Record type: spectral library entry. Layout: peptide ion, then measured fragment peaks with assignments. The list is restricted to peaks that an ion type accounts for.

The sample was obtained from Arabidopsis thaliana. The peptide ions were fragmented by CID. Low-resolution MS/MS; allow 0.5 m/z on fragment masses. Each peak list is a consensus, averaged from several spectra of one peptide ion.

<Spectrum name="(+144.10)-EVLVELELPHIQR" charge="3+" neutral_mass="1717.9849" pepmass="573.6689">
<mz>277.3 303.3 325.9 382.4 416.3 446.9 486.3 503.4 553.4 585.4 586.4 650.4 651.4 709.1 714.4 715.5 763.5 764.5 773.2 827.5 828.5 892.6 893.6 956.6 957.6 1069.6</mz>
<int>9.6 3.6 30.0 14.1 9.8 3.0 8.2 14.5 10.5 10.6 2.8 100.0 28.1 6.2 37.6 12.0 14.8 3.7 7.0 13.7 4.9 7.3 3.1 36.7 14.8 5.0</int>
<ion>"y4²⁺" "y2" "y5²⁺" "y6²⁺" "y3" "y7²⁺" "b3" "y8²⁺" "y4" "b4" "b4 iso1" "y5" "y5 iso1" "b11²⁺" "b5" "b5 iso1" "y6" "y6 iso1" "b12²⁺" "b6" "b6 iso1" "y7" "y7 iso1" "b7" "b7 iso1" "b8"</ion>
</Spectrum>
Estimated confidence: 99%

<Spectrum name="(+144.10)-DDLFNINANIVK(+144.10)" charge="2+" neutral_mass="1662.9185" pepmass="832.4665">
<mz>375.2 376.3 390.3 488.3 489.3 503.4 607.4 617.4 635.3 688.5 749.4 785.5 802.5 803.5 823.3 862.5 915.6 916.6 976.4 1012.6 1029.5 1030.6 1047.5 1048.5 1161.6 1162.6 1176.7 1177.7 1289.7 1290.7 1373.7 1374.7</mz>
<int>31.0 5.6 26.4 41.4 6.8 9.7 12.8 21.2 39.3 20.9 73.3 10.3 100.0 37.9 46.1 57.1 37.1 18.5 16.5 6.8 64.3 27.4 17.9 9.7 13.8 10.4 40.9 26.1 20.8 13.8 32.6 22.3</int>
<ion>"b2" "b2 iso1" "y2" "b3" "b3 iso1" "y3" "a4" "y4" "b4" "y5" "b5" "y6-NH3" "y6" "y6 iso1" "p-H2O²⁺" "b6" "y7" "y7 iso1" "b7" "y8-NH3" "y8" "y8 iso1" "b8" "b8 iso1" "b9" "b9 iso1" "y9" "y9 iso1" "y10" "y10 iso1" "b11" "b11 iso1"</ion>
</Spectrum>
Estimated confidence: 99%

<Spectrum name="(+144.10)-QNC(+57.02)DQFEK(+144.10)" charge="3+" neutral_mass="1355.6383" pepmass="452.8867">
<mz>284.3 291.3 348.3 387.3 395.8 402.4 420.4 421.3 460.4 469.3 524.9 533.8 567.3 568.3 662.4 790.4 791.3</mz>
<int>21.3 34.1 6.0 16.7 46.4 13.9 100.0 31.0 14.9 60.4 16.2 24.5 35.5 7.1 25.7 31.4 5.5</int>
<ion>"y3²⁺" "y1" "y4²⁺" "b2" "b5²⁺" "y2-H2O" "y2" "y2 iso1" "b6-H2O²⁺" "b6²⁺" "b7-H2O²⁺" "b7²⁺ or y7-H2O²⁺" "y3" "y3 iso1" "b4" "b5" "b5 iso1"</ion>
</Spectrum>
Estimated confidence: 99%

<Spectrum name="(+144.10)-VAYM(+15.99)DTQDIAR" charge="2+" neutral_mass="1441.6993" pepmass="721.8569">
<mz>359.3 474.3 625.4 703.4 740.4 741.4 818.5 819.5 965.4 966.5 1084.5 1085.5 1128.5 1129.5 1197.6 1199.5 1200.5</mz>
<int>29.0 7.7 11.7 100.0 38.8 12.8 31.4 11.6 26.7 9.7 35.0 17.3 21.1 13.7 7.9 40.3 24.4</int>
<ion>"y3" "y4" "b4" "y6" "b5" "b5 iso1" "y7" "y7 iso1" "y8" "y8 iso1" "b8" "b8 iso1" "y9" "y9 iso1" "b9" "y10" "y10 iso1"</ion>
</Spectrum>
Estimated confidence: 99%